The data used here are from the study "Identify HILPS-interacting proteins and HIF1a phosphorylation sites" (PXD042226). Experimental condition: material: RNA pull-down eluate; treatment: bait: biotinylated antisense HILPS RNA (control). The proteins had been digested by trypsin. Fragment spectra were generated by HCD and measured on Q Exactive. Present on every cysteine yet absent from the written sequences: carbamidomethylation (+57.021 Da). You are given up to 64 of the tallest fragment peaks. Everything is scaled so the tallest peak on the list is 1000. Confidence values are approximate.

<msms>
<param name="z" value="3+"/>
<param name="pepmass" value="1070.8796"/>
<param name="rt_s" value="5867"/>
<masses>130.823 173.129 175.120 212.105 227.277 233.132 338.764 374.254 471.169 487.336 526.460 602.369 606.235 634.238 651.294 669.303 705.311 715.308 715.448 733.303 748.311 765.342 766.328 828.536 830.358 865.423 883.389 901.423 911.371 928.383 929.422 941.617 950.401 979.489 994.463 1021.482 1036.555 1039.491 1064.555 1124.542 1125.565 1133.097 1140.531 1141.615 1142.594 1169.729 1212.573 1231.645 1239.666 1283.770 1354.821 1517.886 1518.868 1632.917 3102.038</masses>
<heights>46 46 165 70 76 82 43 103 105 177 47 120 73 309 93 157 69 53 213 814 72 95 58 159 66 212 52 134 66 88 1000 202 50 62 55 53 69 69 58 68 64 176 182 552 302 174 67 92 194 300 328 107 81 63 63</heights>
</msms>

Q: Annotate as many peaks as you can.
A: y1 +R (175.120) | y3 +AK (374.254) | y4 +I (487.336) | y5 +D (602.369) | y6 +L (715.448) | y7 +I (828.536) | y8 +L (941.617) | y10 +VE (1169.729) | y11 +N (1283.770) | y12 +A (1354.821) | y13 +Y (1517.886) | y19 2+ (1064.555) | y21 2+ +PG (1141.615) | y23 2+ +PV (1239.666) | b4 (471.169) | b5 +Y (634.238) | b6 +V (733.303) | b7 +P (830.358) | b8 +V (929.422) | b11 +PGG (1140.531) | y21-NH3 2+ (1133.097) | b6-CH4SO (669.303) | b8-CH4SO (865.423) | a5 (606.235) | a6 (705.311) | int. PN (212.105)

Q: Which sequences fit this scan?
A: {"M(+15.99)ADHYVPVPGGPNNNNYANVELILDIAKR": "confident, 99%"}

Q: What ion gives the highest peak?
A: The peak at m/z 929.422 comes from b8, that is, the first 8 residues (MADHYVPV), charge 1+.

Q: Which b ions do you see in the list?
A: b4, b5, b6, b7, b8 and b11.

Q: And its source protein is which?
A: Acetyl-CoA carboxylase 1 (ACACA, Q13085), residues 171 to 199.